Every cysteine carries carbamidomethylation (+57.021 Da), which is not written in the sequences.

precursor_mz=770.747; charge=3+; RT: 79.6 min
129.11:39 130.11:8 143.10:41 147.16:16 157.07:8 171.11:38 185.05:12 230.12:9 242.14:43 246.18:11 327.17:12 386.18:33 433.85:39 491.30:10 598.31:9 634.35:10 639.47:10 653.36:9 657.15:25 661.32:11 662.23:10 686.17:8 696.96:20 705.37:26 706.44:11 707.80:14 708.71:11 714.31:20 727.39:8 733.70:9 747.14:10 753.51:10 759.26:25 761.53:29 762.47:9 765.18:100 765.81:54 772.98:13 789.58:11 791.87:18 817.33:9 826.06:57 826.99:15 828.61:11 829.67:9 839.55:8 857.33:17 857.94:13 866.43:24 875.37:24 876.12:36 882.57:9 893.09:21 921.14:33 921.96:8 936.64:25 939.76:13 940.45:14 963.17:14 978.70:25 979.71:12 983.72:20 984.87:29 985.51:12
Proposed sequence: GLALDGQLKHEDTNLASSTIVK
Match confidence: 0.99
Elemental formula: C99H168N28O35
Bond coverage: 12 of 21
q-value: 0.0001
Protein's organism: Mus musculus
Order taken from the database: G1-L2, G6-Q7, L8-K9, H10-N14, S18-I20
What each peak is:
129.11 39 y_1-H2O
130.11 8 ?
143.10 41 a_2
147.16 16 y_1
157.07 8 ?
171.11 38 b_2
185.05 12 ?
230.12 9 ?
242.14 43 b_3
246.18 11 y_2
327.17 12 ?
386.18 33 ?
433.85 39 ?
491.30 10 ?
598.31 9 ?
634.35 10 y_6
639.47 10 y_12++ or b_12++
653.36 9 ?
657.15 25 ?
661.32 11 ?
662.23 10 ?
686.17 8 ?
696.96 20 ?
705.37 26 y_7
706.44 11 y_7 13C
707.80 14 y_13++
708.71 11 ?
714.31 20 y_20+++
727.39 8 ?
733.70 9 ?
747.14 10 b_14++
753.51 10 ?
759.26 25 ?
761.53 29 ?
762.47 9 ?
765.18 100 parent-H2O+++
765.81 54 ?
772.98 13 ?
789.58 11 ?
791.87 18 ?
817.33 9 ?
826.06 57 ?
826.99 15 ?
828.61 11 y_15++
829.67 9 ?
839.55 8 ?
857.33 17 ?
857.94 13 ?
866.43 24 ?
875.37 24 ?
876.12 36 ?
882.57 9 b_17++
893.09 21 ?
921.14 33 y_17++
921.96 8 ?
936.64 25 ?
939.76 13 ?
940.45 14 ?
963.17 14 ?
978.70 25 y_18++
979.71 12 ?
983.72 20 ?
984.87 29 ?
985.51 12 ?

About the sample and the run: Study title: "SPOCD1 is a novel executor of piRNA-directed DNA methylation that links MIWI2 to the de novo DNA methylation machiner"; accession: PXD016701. Organism of origin: Mus musculus. The study asks how the piRNA-guided protein MIWI2 directs de novo DNA methylation of young transposable elements in male foetal germ cells. Anti-HA affinity purifications from foetal testes of mice carrying HA-tagged SPOCD1 were compared with the same purification from wild-type testes to find SPOCD1-associated proteins, with lysates treated with benzonase. Experimental condition: material: foetal testis; time: embryonic day 16.5; genotype: Spocd1 HA-tagged (Spocd1HA/+); treatment: benzonase; extract: anti-HA immunoprecipitation. Proteins were proteolysed with trypsin. Spectra were recorded on Orbitrap Fusion Lumos using HCD fragmentation. Fragment tolerance: 0.5 m/z.